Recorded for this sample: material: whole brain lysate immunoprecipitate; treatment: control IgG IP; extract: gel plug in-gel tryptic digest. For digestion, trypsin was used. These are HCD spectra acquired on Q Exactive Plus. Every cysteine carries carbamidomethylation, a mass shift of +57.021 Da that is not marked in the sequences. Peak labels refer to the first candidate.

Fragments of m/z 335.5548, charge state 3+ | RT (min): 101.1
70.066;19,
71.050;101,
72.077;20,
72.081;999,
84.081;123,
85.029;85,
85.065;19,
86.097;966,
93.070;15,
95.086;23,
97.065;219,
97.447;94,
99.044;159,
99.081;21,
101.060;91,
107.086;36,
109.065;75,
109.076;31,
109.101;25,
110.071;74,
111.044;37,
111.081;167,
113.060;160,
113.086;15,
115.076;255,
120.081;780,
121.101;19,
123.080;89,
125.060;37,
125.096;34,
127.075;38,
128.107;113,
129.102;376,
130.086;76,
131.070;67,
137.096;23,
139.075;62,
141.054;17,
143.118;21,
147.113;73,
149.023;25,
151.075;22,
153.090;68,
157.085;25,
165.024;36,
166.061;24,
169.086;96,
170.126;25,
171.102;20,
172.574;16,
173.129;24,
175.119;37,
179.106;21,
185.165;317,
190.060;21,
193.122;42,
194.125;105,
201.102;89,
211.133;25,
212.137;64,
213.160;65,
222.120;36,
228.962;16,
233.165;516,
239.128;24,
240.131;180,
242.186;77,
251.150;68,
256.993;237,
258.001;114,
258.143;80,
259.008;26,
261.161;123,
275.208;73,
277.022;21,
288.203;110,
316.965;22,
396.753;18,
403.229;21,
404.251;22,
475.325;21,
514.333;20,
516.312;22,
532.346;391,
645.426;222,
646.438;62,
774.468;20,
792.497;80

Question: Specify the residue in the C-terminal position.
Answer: Lysine, symbol K.

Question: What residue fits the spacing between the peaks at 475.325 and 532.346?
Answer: The separation is 57.021, consistent with glycine (G) at residue mass 57.021.

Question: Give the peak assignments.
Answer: {"y1": 147.113, "y2": 275.208, "y4": 475.325, "y5": 532.346, "y6": 645.426, "y7": 792.497, "y7++": 396.753, "b2": 213.160, "y1-H2O": 129.102, "y1-NH3": 130.086, "y5-H2O": 514.333, "a2": 185.165, "internal-LF-CO": 233.165, "internal-LK": 242.186, "internal-LGS": 258.143, "internal-LF": 261.161, "V immonium": 72.081, "K-NH3 immonium": 84.081, "L/I immonium": 86.097, "F immonium": 120.081}

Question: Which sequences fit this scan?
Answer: VLFLGSLKK
ID confidence: 0.99
Alternative assignments: none in contention

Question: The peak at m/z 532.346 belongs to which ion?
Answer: The signal at m/z 532.346 is annotated y5: the last 5 residues (GSLKK), charge 1+.

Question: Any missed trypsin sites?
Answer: It contains 1, located after K8.

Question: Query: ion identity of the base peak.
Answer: At m/z 72.081 the ion is V immonium, which denotes the immonium ion of valine.

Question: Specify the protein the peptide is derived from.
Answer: Coronin-2A (Coro2a, Q8C0P5), residues 228 to 236.